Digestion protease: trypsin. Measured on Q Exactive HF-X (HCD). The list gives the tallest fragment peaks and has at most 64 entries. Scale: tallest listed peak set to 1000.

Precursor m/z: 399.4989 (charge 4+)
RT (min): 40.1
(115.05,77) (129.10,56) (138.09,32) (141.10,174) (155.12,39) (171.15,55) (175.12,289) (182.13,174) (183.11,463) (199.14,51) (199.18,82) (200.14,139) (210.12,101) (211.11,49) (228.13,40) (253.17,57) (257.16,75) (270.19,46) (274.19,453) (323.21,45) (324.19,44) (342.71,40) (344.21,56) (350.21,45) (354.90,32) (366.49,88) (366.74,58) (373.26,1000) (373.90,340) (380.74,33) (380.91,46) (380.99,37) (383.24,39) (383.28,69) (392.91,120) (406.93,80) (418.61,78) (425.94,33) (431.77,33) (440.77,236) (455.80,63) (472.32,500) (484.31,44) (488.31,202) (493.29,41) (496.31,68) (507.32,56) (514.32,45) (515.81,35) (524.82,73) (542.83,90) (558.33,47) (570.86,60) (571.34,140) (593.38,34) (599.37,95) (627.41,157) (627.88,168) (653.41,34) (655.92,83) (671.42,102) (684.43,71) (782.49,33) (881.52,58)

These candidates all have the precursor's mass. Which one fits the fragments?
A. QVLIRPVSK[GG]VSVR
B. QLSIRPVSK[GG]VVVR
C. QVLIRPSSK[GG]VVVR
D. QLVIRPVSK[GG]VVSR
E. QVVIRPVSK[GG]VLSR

C, i.e. QVLIRPSSK[GG]VVVR.

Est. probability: 0.99
Peak assignments: y1 (175.12); y2 (274.19); y3 (373.26); y4 (472.32); y8++ (493.29); y9++ (571.34); y10++ (627.88); y11++ (684.43); b2 (228.13); b8 (881.52); y2-NH3 (257.16); b2-H2O (210.12); b2-NH3 (211.11); b3-H2O (323.21); b3-NH3 (324.19); b5-NH3 (593.38); a2 (200.14); internal-VV-CO (171.15); internal-VV (199.14); internal-IR (270.19); internal-LIR (383.28)